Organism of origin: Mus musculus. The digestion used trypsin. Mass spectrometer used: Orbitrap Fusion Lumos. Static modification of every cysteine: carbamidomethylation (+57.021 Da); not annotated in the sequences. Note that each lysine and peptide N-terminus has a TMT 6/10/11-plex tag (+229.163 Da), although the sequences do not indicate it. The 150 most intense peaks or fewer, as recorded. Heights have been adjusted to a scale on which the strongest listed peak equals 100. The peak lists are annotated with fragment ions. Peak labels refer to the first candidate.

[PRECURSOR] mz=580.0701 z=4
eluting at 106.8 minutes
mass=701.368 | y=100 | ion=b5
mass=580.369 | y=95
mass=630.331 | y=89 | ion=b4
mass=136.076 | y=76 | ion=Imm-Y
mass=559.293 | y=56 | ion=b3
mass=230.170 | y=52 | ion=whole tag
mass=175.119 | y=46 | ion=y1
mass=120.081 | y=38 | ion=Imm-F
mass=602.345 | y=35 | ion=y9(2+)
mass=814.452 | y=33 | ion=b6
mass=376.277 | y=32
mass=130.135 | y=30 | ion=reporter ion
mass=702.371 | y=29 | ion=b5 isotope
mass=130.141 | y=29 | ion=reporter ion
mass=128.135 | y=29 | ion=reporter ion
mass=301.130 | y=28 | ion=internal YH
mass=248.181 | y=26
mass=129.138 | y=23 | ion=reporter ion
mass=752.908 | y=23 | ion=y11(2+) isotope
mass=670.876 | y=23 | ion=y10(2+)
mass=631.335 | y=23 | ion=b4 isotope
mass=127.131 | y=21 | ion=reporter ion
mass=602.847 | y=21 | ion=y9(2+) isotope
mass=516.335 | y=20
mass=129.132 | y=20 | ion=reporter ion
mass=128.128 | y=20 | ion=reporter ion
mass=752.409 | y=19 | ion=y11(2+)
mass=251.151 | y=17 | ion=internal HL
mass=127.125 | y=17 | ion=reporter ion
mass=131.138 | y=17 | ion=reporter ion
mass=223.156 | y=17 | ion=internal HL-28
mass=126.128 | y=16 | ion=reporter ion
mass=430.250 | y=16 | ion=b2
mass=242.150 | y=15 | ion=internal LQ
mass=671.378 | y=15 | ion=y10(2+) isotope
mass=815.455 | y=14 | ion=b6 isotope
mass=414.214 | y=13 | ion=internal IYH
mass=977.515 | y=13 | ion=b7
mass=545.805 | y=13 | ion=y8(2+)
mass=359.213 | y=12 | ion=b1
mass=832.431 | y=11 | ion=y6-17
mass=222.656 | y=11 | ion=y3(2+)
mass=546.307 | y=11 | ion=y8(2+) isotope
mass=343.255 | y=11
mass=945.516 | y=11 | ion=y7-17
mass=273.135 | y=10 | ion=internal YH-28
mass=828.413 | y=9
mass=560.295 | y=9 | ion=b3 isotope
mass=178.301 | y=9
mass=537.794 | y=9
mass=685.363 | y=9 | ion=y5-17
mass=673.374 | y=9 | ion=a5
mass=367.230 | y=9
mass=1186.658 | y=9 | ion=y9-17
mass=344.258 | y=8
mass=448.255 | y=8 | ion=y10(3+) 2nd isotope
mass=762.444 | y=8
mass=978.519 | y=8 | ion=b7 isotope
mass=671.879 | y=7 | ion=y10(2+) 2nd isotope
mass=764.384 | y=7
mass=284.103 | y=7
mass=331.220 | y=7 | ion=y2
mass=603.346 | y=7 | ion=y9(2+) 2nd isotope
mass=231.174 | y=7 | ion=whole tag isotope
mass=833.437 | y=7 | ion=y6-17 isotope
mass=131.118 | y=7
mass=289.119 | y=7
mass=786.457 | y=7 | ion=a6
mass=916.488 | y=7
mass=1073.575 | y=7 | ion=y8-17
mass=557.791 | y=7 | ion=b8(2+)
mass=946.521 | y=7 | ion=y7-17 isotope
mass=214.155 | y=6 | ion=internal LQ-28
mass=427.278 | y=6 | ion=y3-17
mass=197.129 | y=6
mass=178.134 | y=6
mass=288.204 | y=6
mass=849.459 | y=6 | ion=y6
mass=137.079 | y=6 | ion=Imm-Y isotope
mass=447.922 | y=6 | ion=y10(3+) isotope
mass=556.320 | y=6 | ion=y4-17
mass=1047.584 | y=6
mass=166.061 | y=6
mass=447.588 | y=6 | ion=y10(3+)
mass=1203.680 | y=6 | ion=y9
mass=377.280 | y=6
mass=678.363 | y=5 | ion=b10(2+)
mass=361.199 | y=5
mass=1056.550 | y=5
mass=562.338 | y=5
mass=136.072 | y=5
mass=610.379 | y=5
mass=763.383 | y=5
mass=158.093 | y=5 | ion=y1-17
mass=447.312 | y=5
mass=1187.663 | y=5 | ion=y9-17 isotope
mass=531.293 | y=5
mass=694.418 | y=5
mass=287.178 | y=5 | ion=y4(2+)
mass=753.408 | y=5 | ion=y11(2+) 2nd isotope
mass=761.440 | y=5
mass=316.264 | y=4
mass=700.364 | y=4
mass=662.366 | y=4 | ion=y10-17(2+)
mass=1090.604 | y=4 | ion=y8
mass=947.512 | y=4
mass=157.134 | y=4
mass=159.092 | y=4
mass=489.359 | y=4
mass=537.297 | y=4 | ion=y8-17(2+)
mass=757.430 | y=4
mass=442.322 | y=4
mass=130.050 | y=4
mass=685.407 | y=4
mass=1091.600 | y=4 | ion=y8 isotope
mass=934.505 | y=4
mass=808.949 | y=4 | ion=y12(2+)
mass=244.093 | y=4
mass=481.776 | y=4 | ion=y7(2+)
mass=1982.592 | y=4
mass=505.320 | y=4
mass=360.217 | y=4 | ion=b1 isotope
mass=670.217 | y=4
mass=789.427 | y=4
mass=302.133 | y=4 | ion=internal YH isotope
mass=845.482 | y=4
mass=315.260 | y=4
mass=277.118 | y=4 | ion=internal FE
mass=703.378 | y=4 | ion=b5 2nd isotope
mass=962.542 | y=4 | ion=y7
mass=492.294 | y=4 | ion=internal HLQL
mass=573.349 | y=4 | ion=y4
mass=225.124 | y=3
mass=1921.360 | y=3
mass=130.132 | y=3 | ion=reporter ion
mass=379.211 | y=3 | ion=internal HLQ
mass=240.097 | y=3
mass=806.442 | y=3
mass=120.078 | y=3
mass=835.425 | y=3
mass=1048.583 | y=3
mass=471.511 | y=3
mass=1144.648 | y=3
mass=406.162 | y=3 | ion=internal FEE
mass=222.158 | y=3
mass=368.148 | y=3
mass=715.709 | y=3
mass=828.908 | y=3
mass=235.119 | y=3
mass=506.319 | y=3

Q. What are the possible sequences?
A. EAEAAIYHLQLFEELRR
Posterior probability: 0.99

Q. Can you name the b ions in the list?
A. b1, b2, b3, b4, b5, b6, b7, b8 and b10.

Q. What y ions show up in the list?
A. y1, y2, y3, y4, y6, y7, y8, y9, y10, y11 and y12.

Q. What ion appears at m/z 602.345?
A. Identity of m/z 602.345: y9(2+) - the last 9 residues (LQLFEELRR), charge 2+.